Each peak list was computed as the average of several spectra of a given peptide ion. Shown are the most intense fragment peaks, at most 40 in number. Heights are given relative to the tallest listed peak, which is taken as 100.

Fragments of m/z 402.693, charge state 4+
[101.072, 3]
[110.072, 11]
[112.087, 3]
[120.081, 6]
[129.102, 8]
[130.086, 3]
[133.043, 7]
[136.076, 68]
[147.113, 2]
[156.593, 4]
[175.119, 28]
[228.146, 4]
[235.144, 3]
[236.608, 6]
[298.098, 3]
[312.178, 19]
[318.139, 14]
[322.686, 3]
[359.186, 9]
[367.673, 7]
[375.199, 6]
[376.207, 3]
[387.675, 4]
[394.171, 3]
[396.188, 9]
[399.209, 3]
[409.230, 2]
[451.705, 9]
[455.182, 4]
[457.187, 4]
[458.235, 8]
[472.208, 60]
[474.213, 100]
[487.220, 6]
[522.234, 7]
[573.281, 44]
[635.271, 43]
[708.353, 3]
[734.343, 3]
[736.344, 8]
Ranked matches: {"HHHFSQQALM(ox)AER": "probable"}
Modifications: oxidation on M10
Molecular formula: C68H102N24O20S
Cleavages seen: 6 of 12
Source protein: Acyl-CoA thioester hydrolase YbgC (ybgC, P0A8Z3)
Residues: 42-54
Annotated peaks:
ion	m/z
Q immonium	101.072
H immonium	110.072
R-NH3 immonium	112.087
F immonium	120.081
y1	175.119
y3	375.199
y3 M+1	376.207
b6++	387.675
b3-H2O	394.171
b7++	451.705
y4-CH4SO	458.235
b8++	487.220
y4	522.234

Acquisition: Source organism: Escherichia coli. Fragmentation technique: HCD.